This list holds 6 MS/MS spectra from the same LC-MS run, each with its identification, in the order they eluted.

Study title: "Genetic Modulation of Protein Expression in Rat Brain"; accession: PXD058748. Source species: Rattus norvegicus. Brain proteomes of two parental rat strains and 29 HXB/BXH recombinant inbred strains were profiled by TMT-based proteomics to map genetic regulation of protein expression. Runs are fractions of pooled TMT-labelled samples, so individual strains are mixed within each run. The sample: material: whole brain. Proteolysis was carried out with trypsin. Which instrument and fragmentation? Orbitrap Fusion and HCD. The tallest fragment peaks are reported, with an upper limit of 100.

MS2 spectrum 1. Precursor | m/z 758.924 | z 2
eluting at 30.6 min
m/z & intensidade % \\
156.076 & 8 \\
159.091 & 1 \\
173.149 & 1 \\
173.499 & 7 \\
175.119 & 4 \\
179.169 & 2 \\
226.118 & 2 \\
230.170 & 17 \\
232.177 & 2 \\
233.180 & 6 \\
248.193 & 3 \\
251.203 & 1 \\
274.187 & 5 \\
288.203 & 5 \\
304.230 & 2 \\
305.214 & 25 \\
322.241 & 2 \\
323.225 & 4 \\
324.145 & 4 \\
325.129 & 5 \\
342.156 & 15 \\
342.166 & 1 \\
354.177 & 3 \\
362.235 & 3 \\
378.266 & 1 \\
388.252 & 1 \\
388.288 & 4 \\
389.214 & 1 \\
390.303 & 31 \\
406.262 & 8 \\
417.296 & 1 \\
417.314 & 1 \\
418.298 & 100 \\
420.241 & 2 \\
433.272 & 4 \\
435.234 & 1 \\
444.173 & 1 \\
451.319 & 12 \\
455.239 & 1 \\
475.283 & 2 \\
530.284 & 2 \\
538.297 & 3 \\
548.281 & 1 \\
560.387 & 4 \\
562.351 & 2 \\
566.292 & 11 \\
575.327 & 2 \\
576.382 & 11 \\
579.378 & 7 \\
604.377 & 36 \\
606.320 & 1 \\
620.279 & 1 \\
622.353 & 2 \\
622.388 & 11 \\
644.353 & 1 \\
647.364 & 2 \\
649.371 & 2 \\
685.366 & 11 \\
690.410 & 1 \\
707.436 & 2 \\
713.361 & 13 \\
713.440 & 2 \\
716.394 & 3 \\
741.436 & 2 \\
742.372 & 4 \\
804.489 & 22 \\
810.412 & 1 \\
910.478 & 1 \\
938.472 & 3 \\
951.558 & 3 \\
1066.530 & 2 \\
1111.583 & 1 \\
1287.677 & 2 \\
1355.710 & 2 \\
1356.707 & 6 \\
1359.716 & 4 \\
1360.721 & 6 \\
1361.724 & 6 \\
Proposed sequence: [TMTpro]-TC[Carbamidomethyl]FPQQK[TMTpro]
Confidence in the match: firm, 99%
Modified residues: a TMTpro tag on the N-terminus, carbamidomethylation on C2 and a TMTpro tag on K7 | Elemental formula: C55[13C]14H111N13[15N]4O18S | Theoretical neutral mass: 1515.8365 Da | Neutral mass: 1515.833 Da
Peak identities: {"y_1": 451.319, "y_2": 579.378, "y_3": 707.436, "y_4": 804.489, "y_5": 951.558, "y_6": 1111.583, "b_1": 406.262, "b_2": 566.292, "b_3": 713.361, "b_4": 810.412, "b_5": 938.472, "b_6": 1066.530, "y_2-NH3": 562.351, "y_3-NH3": 690.410, "b_2-H2O": 548.281, "a_1": 378.266, "a_2": 538.297, "a_3": 685.366, "a_5": 910.478, "int PQQ": 354.177, "tag ion": 305.214}

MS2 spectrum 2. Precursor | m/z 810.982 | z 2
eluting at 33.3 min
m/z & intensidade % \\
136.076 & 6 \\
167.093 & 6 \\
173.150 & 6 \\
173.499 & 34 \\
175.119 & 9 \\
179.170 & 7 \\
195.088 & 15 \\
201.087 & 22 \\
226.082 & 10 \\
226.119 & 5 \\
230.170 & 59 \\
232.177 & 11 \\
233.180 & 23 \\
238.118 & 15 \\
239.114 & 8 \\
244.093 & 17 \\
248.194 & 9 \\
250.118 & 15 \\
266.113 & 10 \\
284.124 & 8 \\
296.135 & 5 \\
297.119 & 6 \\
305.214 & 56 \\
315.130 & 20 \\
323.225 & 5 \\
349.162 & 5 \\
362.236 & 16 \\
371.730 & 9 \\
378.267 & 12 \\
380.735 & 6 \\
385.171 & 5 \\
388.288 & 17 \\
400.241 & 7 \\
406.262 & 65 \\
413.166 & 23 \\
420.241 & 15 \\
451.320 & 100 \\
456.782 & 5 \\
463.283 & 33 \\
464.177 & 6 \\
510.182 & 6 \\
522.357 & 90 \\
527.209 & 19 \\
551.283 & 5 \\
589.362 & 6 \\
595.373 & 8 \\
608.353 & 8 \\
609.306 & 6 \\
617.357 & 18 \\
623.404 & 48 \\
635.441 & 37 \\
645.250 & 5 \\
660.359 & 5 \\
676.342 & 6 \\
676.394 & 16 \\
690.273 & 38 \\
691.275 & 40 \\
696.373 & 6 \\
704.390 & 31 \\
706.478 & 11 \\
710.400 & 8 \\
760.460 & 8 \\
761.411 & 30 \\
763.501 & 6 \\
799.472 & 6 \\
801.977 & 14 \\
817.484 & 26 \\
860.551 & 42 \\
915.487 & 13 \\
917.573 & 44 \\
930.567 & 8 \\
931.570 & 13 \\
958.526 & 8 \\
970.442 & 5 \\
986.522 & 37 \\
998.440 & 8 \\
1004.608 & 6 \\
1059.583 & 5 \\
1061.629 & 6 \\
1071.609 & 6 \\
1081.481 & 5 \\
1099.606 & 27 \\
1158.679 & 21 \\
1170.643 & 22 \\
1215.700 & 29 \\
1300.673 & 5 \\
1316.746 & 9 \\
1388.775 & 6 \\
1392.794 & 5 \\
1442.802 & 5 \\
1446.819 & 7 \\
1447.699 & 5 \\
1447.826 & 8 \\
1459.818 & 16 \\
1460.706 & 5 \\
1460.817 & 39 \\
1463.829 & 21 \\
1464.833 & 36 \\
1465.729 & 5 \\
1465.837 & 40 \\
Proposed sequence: [TMTpro]-TGPGSGPGALAK[TMTpro]
Confidence in the match: firm, 99%
Modified residues: a TMTpro tag on the N-terminus and a TMTpro tag on K12 | Elemental formula: C59[13C]14H123N15[15N]4O21 | Theoretical neutral mass: 1619.9492 Da | Neutral mass: 1619.949 Da
Peak identities: {"y_1": 451.320, "y_2": 522.357, "y_3": 635.441, "y_4": 706.478, "y_5": 763.501, "y_6": 860.551, "y_7": 917.573, "y_8": 1004.608, "y_9": 1061.629, "y_10": 1158.679, "y_11": 1215.700, "y_11^2": 608.353, "b_1": 406.262, "b_2": 463.283, "b_4": 617.357, "b_5": 704.390, "b_6": 761.411, "b_8": 915.487, "b_9": 986.522, "b_10": 1099.606, "b_11": 1170.643, "a_1": 378.267, "a_4": 589.362, "a_5": 676.394, "a_9": 958.526, "a_10": 1071.609, "p-H2O^2": 801.977, "int PGA": 226.119, "tag ion": 305.214}

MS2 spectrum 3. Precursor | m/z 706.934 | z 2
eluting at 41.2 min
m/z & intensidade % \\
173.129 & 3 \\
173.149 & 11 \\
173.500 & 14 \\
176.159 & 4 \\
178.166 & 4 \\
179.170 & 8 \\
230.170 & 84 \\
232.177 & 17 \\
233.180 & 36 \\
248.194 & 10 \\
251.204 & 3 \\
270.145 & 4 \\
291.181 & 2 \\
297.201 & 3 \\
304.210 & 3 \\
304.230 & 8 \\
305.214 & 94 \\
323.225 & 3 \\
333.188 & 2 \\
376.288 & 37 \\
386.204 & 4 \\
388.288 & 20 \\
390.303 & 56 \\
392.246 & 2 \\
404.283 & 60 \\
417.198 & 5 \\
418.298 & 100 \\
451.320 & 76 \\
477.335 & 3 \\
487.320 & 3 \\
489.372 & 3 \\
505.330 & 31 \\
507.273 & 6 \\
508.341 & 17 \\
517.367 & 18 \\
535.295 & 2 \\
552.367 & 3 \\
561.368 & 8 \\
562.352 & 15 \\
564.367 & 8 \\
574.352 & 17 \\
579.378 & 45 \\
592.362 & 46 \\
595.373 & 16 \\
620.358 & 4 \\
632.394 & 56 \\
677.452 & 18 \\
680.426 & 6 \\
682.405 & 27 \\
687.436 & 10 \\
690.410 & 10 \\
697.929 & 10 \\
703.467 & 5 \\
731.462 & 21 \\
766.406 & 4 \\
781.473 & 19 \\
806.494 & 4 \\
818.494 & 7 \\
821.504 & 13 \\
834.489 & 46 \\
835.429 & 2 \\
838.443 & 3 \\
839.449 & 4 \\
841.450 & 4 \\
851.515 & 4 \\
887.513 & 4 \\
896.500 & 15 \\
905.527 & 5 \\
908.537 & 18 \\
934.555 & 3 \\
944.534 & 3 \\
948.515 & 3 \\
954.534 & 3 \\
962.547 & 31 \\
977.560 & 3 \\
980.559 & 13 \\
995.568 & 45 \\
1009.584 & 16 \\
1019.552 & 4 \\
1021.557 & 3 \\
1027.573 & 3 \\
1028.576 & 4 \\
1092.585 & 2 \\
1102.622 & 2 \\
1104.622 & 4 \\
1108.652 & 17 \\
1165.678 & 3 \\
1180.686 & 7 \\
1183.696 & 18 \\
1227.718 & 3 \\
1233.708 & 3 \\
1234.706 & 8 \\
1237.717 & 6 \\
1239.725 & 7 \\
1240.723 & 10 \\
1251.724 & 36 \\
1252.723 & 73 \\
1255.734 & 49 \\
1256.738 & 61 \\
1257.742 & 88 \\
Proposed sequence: [TMTpro]-VIDVSSGK[TMTpro]
Confidence in the match: firm, 99%
Modified residues: a TMTpro tag on the N-terminus and a TMTpro tag on K8 | Elemental formula: C50[13C]14H111N11[15N]4O19 | Theoretical neutral mass: 1411.8532 Da | Neutral mass: 1411.853 Da
Peak identities: {"y_1": 451.320, "y_2": 508.341, "y_3": 595.373, "y_4": 682.405, "y_5": 781.473, "y_6": 896.500, "y_7": 1009.584, "b_1": 404.283, "b_2": 517.367, "b_3": 632.394, "b_4": 731.462, "b_5": 818.494, "b_6": 905.527, "b_7": 962.547, "b_6-H2O": 887.513, "b_7-H2O": 944.534, "a_1": 376.288, "a_2": 489.372, "a_4": 703.467, "a_7": 934.555, "p-H2O^2": 697.929, "tag ion": 305.214}

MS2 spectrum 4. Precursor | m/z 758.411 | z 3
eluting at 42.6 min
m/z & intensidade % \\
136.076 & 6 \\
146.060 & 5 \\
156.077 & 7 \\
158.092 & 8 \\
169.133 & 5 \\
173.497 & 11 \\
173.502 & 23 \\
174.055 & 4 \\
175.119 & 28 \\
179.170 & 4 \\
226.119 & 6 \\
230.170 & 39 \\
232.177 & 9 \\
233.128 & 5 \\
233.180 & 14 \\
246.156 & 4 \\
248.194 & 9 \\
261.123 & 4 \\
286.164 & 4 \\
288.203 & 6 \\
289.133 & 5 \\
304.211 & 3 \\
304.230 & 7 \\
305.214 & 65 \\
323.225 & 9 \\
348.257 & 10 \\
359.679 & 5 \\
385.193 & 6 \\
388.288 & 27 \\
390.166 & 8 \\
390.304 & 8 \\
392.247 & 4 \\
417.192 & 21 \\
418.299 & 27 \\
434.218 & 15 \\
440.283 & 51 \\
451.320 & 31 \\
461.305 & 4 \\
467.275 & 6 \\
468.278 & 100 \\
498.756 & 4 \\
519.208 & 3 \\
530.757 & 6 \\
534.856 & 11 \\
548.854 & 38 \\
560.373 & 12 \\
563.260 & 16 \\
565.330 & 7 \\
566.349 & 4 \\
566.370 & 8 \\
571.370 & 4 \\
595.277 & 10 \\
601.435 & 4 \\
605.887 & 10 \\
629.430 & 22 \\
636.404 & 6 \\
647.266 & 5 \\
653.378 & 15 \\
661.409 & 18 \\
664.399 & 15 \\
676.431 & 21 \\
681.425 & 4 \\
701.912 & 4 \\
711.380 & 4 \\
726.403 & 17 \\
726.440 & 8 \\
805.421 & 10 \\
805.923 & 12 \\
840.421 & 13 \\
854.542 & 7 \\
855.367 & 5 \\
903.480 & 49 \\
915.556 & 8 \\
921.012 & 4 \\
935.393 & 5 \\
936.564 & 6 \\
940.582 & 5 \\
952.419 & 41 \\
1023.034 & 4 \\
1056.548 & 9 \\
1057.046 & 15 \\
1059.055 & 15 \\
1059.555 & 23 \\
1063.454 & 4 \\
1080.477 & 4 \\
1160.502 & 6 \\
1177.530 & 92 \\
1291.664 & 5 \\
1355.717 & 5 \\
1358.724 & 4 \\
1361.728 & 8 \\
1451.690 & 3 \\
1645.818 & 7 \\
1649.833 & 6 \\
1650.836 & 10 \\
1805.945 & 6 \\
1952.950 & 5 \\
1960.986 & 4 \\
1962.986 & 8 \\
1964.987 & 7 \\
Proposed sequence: [TMTpro]-YPVK[TMTpro]PQPYEEQMR
Confidence in the match: firm, 99%
Modified residues: a TMTpro tag on the N-terminus and a TMTpro tag on K4 | Elemental formula: C91[13C]14H163N21[15N]4O28S | Theoretical neutral mass: 2272.2171 Da | Neutral mass: 2272.211 Da
Peak identities: {"y_1": 175.119, "y_3": 434.218, "y_4": 563.260, "y_6": 855.367, "y_7": 952.419, "y_8": 1080.477, "y_9": 1177.530, "y_10^2": 805.421, "y_12": 1805.945, "y_12^2": 903.480, "b_1": 468.278, "b_2": 565.330, "b_3": 664.399, "b_4^2": 548.854, "b_6^2": 661.409, "y_1-NH3": 158.092, "y_2-NH3": 289.133, "y_3-NH3": 417.192, "y_7-NH3": 935.393, "y_8-NH3": 1063.454, "y_9-NH3": 1160.502, "a_1": 440.283, "a_3": 636.404, "int PQ": 226.119, "int PY-CO": 233.128, "int PY": 261.123, "int PYE": 390.166, "int PYEE": 519.208, "int PVK[TMTpro]": 629.430, "int PYEEQ": 647.266, "int PVK[TMTpro]PQ": 854.542, "imm Y": 136.076, "tag ion": 305.214, "y_10^2+i": 805.923}

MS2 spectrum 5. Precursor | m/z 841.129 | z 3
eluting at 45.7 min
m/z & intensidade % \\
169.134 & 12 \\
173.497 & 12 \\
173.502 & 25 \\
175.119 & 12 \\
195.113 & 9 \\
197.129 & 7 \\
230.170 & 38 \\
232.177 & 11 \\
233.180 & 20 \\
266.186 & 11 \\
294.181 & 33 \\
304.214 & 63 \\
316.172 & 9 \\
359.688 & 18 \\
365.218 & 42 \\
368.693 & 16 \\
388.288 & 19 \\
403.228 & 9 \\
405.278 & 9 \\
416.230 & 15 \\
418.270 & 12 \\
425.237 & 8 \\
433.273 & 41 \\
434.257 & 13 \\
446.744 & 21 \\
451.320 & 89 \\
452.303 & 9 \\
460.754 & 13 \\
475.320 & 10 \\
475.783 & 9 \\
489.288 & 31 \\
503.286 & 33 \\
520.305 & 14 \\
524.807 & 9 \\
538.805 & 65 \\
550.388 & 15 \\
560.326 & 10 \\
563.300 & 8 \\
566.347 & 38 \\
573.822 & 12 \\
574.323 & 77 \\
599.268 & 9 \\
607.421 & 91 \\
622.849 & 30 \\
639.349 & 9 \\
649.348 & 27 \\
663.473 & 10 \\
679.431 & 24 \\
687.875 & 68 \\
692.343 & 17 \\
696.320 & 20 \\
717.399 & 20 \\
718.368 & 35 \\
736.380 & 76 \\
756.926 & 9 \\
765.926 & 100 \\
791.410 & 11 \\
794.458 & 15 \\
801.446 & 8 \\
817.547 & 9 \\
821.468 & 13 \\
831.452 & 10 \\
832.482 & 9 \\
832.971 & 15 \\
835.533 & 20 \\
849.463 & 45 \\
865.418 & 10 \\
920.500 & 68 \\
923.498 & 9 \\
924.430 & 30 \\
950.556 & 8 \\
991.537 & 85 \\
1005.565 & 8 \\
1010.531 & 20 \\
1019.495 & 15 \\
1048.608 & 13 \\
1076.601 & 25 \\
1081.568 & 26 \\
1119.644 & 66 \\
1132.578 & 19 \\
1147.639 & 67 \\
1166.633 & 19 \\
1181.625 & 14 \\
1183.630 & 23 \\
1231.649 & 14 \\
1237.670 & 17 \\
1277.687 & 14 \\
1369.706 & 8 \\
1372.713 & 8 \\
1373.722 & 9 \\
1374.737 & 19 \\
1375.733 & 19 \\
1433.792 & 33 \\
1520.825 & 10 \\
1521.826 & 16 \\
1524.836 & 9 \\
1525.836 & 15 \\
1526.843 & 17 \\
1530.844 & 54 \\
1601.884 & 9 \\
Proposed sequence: [TMTpro]-RQSESIAAPPVASEDIDK[TMTpro]
Confidence in the match: firm, 99%
Modified residues: a TMTpro tag on the N-terminus and a TMTpro tag on K18 | Elemental formula: C96[13C]14H183N25[15N]4O37 | Theoretical neutral mass: 2520.3681 Da | Neutral mass: 2520.365 Da
Peak identities: {"y_1": 451.320, "y_2": 566.347, "y_3": 679.431, "y_4": 794.458, "y_5": 923.498, "y_6": 1010.531, "y_7": 1081.568, "y_9": 1277.687, "y_9^2": 639.349, "y_10": 1374.737, "y_10^2": 687.875, "b_4^2": 403.228, "b_5^2": 446.744, "b_6": 1005.565, "b_6^2": 503.286, "b_7": 1076.601, "b_7^2": 538.805, "b_8": 1147.639, "b_8^2": 574.323, "b_9^2": 622.849, "a_7": 1048.608, "a_8": 1119.644, "int PPV": 294.181, "int APPV": 365.218, "int PVASED": 599.268, "y_10+i": 1375.733}

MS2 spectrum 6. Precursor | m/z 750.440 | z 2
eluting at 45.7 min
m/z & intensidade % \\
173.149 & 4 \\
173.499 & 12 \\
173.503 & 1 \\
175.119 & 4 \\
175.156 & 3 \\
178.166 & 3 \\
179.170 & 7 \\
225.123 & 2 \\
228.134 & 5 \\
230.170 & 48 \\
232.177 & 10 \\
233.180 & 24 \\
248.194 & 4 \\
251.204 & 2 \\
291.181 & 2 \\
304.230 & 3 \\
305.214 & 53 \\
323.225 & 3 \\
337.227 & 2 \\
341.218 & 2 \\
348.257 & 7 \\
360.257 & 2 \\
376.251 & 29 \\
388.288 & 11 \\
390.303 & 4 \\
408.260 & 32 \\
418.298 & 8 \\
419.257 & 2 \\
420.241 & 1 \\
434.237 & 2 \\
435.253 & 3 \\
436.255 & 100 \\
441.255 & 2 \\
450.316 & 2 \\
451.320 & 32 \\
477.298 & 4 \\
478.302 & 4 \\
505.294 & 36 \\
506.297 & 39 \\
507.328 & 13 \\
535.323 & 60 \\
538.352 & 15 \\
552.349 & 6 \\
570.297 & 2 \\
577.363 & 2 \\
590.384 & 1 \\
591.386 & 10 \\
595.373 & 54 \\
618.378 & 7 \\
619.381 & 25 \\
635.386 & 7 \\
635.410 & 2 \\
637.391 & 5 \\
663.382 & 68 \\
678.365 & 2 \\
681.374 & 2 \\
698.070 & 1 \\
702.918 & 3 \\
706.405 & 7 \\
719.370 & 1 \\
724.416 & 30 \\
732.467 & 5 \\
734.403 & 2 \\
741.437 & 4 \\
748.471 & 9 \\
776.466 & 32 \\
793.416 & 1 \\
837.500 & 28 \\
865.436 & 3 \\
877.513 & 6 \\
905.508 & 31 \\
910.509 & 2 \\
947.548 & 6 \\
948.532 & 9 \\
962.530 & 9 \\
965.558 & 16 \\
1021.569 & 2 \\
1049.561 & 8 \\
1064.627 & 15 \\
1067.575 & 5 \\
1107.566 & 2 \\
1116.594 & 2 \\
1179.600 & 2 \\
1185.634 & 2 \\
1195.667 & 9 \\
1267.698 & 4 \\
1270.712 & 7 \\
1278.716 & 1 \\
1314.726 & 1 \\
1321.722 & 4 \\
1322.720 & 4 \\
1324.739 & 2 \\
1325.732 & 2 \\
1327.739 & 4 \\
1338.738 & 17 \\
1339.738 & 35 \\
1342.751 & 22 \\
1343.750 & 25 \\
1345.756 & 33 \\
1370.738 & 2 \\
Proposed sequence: [TMTpro]-MVQLEGSK[TMTpro]
Confidence in the match: firm, 99%
Modified residues: a TMTpro tag on the N-terminus and a TMTpro tag on K8 | Elemental formula: C53[13C]14H116N12[15N]4O19S | Theoretical neutral mass: 1498.8674 Da | Neutral mass: 1498.865 Da
Peak identities: {"y_1": 451.320, "y_2": 538.352, "y_3": 595.373, "y_4": 724.416, "y_5": 837.500, "y_5^2": 419.257, "y_6": 965.558, "y_7": 1064.627, "b_1": 436.255, "b_2": 535.323, "b_3": 663.382, "b_4": 776.466, "b_5": 905.508, "b_6": 962.530, "b_7": 1049.561, "y_3-H2O": 577.363, "y_4-H2O": 706.405, "y_6-H2O": 947.548, "y_6-NH3": 948.532, "a_1": 408.260, "a_2": 507.328, "a_3": 635.386, "a_4": 748.471, "a_5": 877.513, "a_7": 1021.569, "p-H2O^2": 741.437, "int VQ": 228.134, "int VQL": 341.218, "tag ion": 305.214}